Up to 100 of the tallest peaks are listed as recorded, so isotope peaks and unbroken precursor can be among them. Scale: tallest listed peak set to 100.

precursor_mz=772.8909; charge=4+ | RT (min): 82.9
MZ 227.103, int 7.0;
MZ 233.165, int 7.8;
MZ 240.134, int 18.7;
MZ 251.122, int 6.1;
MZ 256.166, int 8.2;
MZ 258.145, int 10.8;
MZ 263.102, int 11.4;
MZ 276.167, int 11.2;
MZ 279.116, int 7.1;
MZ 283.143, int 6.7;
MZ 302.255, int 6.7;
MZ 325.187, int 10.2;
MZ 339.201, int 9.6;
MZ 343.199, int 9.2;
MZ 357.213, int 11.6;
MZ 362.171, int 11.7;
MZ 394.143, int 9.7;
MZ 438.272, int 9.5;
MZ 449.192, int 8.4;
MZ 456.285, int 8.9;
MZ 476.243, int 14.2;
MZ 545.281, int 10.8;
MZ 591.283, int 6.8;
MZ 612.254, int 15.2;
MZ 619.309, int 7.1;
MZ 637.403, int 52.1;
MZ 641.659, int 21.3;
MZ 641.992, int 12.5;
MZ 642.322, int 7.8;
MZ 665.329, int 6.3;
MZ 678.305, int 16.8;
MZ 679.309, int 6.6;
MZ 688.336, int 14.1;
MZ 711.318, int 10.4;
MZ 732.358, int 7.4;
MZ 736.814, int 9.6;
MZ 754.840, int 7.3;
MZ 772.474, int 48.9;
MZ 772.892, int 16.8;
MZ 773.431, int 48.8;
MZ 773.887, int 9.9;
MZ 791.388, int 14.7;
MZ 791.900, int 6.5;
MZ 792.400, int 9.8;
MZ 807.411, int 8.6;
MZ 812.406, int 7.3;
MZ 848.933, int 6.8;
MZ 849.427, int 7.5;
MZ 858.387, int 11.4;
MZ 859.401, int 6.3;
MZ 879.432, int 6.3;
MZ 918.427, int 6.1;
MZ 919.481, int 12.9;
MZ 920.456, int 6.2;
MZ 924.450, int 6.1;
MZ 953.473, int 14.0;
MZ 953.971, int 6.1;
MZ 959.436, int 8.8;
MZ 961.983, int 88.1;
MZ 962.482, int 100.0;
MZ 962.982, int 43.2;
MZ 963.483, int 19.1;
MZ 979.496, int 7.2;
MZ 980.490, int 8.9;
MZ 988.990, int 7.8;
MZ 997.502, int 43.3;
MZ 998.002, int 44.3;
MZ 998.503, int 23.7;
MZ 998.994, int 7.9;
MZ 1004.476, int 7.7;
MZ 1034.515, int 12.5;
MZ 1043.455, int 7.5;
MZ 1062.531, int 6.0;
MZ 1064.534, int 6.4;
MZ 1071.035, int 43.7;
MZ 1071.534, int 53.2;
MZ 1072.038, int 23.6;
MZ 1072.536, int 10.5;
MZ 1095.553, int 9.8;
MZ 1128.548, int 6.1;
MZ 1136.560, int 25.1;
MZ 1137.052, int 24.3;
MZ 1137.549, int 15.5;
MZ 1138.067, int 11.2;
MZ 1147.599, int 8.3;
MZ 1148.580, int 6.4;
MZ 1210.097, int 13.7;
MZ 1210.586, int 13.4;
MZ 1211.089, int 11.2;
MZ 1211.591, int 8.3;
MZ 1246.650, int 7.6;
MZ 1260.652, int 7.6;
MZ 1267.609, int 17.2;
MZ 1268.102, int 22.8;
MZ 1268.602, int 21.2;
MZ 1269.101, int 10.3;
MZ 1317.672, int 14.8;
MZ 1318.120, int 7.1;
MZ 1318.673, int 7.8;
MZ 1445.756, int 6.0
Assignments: 227.103 = internal-PE, 240.134 = internal-GSI-18, 251.122 = internal-FM-28, 256.166 = b3, 258.145 = internal-GSI, 263.102 = internal-DF, 276.167 = y2, 279.116 = internal-FM, 325.187 = b4-18, 343.199 = b4, 357.213 = internal-IDK, 362.171 = internal-VDF, 394.143 = internal-DFM, 438.272 = b5-18, 456.285 = b5, 476.243 = y4, 591.283 = y5, 641.659 = y17^3+, 641.992 = y17^3+ M+1, 642.322 = y17^3+ M+2, 665.329 = y18^3+, 678.305 = y6, 679.309 = y6 M+1, 772.892 = precursor^4+, 791.388 = y7, 791.900 = y14^2+, 792.400 = y14^2+ M+1, 848.933 = y15^2+, 849.427 = y15^2+ M+1, 919.481 = y8, 953.473 = y17-17^2+, 953.971 = y17-17^2+ M+1, 961.983 = y17^2+, 962.482 = y17^2+ M+1, 962.982 = y17^2+ M+2, 963.483 = y17^2+ M+3, 988.990 = y18-17^2+, 997.502 = y18^2+, 998.002 = y18^2+ M+1, 998.503 = y18^2+ M+2, 1034.515 = y9, 1062.531 = y19-17^2+, 1071.035 = y19^2+, 1071.534 = y19^2+ M+1, 1072.038 = y19^2+ M+2, 1072.536 = y19^2+ M+3, 1095.553 = b10, 1136.560 = y20^2+, 1137.052 = y20^2+ M+1, 1137.549 = y20^2+ M+2, 1147.599 = y10, 1148.580 = b11-18, 1210.097 = y21^2+, 1246.650 = y11, 1267.609 = y22^2+, 1268.102 = y22^2+ M+1, 1268.602 = y22^2+ M+2, 1269.101 = y22^2+ M+3, 1445.756 = y13
ID: VVGSIVDFMFAPENHQAVIDKLSDAETR
Assignment confidence: almost certain, 99%
Modifications: none
Formula: C136H214N36O44S
Calculated monoisotopic mass: 3087.5335 Da
Mass error: +0.3 ppm
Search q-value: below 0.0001
Source protein: mannitol 2-dehydrogenase (Esi_0135_0010, D7FJL9)
Protein positions: 261-288
Observed mass: 3087.534 Da

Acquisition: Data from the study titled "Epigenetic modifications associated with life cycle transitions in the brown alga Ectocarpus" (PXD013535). The sample was sourced from Ectocarpus siliculosus. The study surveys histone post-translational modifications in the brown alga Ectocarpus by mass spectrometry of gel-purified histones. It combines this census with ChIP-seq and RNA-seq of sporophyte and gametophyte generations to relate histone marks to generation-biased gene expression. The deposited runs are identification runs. Recorded for this sample: strain: Ec32; material: histones from isolated nuclei; extract: acid-extracted histones, SDS-PAGE gel band, protease digest. The protease here was trypsin. Fragment spectra were generated by HCD and measured on Q Exactive HF-X.